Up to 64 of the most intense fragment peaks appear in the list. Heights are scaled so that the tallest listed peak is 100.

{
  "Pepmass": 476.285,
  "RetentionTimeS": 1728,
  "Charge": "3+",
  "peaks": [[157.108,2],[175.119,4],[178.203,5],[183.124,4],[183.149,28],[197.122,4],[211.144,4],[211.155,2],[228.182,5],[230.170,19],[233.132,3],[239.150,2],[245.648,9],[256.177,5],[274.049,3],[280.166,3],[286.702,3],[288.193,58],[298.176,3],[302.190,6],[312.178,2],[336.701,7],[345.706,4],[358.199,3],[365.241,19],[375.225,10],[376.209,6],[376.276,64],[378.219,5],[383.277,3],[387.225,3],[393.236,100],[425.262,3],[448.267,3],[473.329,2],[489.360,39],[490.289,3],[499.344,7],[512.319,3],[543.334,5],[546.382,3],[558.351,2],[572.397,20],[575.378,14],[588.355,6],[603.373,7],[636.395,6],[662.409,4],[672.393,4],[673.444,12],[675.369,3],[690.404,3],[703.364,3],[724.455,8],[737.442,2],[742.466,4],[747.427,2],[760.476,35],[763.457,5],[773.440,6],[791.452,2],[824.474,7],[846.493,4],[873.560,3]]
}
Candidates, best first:
1. RVHPISTM(+15.99)IK(+229.16) (prob. 99%)
Elemental formula: C60[13C]4H112N17[15N]O16S; Calculated monoisotopic mass: 1425.8329 Da; Matched intensity: 75%; Protein match: L-lactate dehydrogenase A chain (Ldha, P06151); Neutral mass: 1425.833 Da; Order taken from the database: R1-V2
Fragment assignments: y1 = 376.276, y2 = 489.360, y3 = 636.395, y4 = 737.442, y5 = 824.474, b2 = 256.177, b3 = 393.236, b3²⁺ = 197.122, b4 = 490.289, b4²⁺ = 245.648, b5 = 603.373, b5²⁺ = 302.190, b6 = 690.404, b6²⁺ = 345.706, b7 = 791.452, y3-CH4SO = 572.397, y4-CH4SO = 673.444, y5-CH4SO = 760.476, y6-CH4SO = 873.560, b2-NH3 = 239.150, b3-H2O = 375.225, b3-NH3 = 376.209, b6-H2O = 672.393, b6-H2O²⁺ = 336.701, b7-H2O = 773.440, b7-H2O²⁺ = 387.225, a2 = 228.182, a3 = 365.241, a5 = 575.378, a6 = 662.409, a7 = 763.457, PI-CO internal = 183.149, PI internal = 211.144, PIS-H2O internal = 280.166, PIS internal = 298.176, intact tag = 230.170

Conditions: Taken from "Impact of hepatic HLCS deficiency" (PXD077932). The sample was sourced from Mus musculus. Experimental condition: run type: fraction series; material: liver; genotype: Hlcs floxed; time: 24 h fasted; tmt mix: eGFP-injected control and iCre-injected Hlcs liver knockout; fraction: 15. Peptides were produced with trypsin as the protease. Data were collected with HCD fragmentation on Orbitrap Fusion Lumos.